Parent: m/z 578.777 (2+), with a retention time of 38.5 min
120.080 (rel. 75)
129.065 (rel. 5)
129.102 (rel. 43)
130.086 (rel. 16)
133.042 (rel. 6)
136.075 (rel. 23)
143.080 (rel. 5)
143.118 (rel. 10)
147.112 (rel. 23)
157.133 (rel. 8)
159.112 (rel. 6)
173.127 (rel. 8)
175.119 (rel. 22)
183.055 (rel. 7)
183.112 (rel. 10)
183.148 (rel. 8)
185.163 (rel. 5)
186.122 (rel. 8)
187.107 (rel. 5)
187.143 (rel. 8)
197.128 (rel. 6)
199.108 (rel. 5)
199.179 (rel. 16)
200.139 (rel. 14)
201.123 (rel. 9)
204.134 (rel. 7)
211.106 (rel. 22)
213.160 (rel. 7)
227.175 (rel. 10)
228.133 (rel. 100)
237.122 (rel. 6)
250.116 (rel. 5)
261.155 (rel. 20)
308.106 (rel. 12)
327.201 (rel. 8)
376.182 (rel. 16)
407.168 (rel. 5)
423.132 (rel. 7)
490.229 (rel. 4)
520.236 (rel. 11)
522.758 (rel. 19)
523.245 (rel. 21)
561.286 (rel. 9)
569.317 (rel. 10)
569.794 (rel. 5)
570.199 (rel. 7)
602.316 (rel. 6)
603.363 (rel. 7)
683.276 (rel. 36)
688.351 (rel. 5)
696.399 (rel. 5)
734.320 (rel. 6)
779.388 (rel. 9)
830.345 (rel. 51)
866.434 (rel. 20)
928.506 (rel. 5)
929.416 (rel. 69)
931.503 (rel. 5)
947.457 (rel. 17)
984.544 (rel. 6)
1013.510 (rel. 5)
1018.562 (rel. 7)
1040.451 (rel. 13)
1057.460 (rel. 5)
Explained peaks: {"120.080": "Imm-F", "129.102": "y1-H2O", "130.086": "y1-NH3", "133.042": "Imm-C(cam)", "147.112": "y1", "186.122": "y2-H2O", "187.107": "y2-NH3", "200.139": "a2", "204.134": "y2", "211.106": "b2-NH3", "228.133": "b2", "308.106": "internal FC[+57.0215]", "327.201": "b3", "376.182": "y3", "407.168": "y6-NH3²⁺", "520.236": "y8-H2O²⁺", "523.245": "y4", "683.276": "y5", "830.345": "y6", "929.416": "y7", "1040.451": "y8-NH3", "1057.460": "y8"}
Ranked matches:
  VQVFC[+57.0215]FD[+57.0215]GK | likely

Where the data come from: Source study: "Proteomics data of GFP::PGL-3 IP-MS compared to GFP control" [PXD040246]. Species: Caenorhabditis elegans. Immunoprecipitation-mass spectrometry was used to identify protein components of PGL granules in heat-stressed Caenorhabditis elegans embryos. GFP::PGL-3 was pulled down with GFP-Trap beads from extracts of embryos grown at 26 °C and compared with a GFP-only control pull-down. Recorded for this sample: material: embryos; treatment: heat stress (26 °C); extract: GFP-Trap immunoprecipitation. The digesting enzyme was trypsin. Acquisition details: instrument Orbitrap Exploris 480, fragmentation HCD.